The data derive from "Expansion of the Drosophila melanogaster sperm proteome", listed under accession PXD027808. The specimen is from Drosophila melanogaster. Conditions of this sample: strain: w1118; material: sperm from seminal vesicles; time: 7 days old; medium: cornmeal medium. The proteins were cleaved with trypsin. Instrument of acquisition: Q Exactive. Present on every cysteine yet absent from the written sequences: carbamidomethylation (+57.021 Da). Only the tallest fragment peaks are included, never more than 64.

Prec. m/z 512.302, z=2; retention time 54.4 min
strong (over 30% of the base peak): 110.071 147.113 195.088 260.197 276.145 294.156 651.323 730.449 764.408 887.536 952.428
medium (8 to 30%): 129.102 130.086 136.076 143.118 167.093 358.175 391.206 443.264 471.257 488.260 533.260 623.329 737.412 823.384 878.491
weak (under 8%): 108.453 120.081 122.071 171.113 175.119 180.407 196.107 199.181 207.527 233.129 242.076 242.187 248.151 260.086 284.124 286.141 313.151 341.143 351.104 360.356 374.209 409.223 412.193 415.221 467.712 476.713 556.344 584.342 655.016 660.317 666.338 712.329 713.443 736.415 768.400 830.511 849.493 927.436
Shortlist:
  HGVPPYLLK	firm, 99%
Modified residues: none
Formula: C50H78N12O11
Backbone bonds with an ion: 7 of 8
Species: Drosophila melanogaster
Explained peaks:
110.071: immonium H
730.449: y6
195.088: b2
651.323: b6
764.408: b7
294.156: b3
276.145: b3-H2O
147.113: y1
260.197: y2
129.102: y1-H2O
130.086: y1-NH3
488.260: b5
136.076: immonium Y
471.257: internal PPYL
358.175: internal PPY
391.206: b4
167.093: a2
623.329: a6
584.342: internal PPYLL
736.415: a7
196.107: b4++
374.209: internal PYL
242.187: y2-H2O
Another precursor seems to contribute: LGDSVIEYNHSFR/3 at m/z 512.92, with b2 171.113, y1 175.119, b3 286.141, y5 660.317, y6 823.384, y7 952.428